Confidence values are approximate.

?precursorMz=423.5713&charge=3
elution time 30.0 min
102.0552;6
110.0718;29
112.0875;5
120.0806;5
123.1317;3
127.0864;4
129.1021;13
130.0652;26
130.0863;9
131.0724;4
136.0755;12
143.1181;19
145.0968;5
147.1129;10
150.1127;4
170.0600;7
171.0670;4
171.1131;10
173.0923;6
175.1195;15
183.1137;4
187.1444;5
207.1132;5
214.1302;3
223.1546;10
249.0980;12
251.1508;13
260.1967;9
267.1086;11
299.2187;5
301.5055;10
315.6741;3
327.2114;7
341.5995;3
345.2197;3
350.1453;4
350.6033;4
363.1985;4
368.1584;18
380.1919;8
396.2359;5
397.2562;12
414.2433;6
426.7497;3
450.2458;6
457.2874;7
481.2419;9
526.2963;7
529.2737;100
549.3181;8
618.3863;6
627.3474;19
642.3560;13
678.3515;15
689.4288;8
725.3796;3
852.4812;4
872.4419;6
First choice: [Carbamidomethyl]-RISDLTEHLK - high, 85%
PTMs: carbamidomethylation on the N-terminus; Formula: C54H93N17O18; Calculated mass: 1267.6884 Da; Taxon: Streptomyces peucetius; Measured neutral mass: 1267.692 Da; Order not shown by the fragments: none
Interpreted peaks: 102.0552 is E immonium, 110.0718 is H immonium, 112.0875 is R-NH3 immonium, 129.1021 is y_1-H2O, 130.0863 is y_1-NH3, 147.1129 is y_1, 214.1302 is b_1, 223.1546 is int HL-CO, 249.0980 is int EH-H2O, 251.1508 is int HL, 260.1967 is y_2, 267.1086 is int EH, 299.2187 is a_2, 327.2114 is b_2, 350.1453 is int TEH-H2O, 363.1985 is b_6-H2O(2+), 368.1584 is int TEH, 380.1919 is int EHL, 396.2359 is b_3-H2O, 397.2562 is y_3, 414.2433 is b_3, 481.2419 is int LTEH, 526.2963 is y_4, 529.2737 is b_4, 627.3474 is y_5, 642.3560 is b_5, 872.4419 is b_7

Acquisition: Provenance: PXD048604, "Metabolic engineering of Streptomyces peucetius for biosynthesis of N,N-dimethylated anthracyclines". The biological source of the sample is Streptomyces peucetius subsp. caesius. enzyme=trypsin. The instrument in this experiment was Q Exactive HF; ions were fragmented by HCD.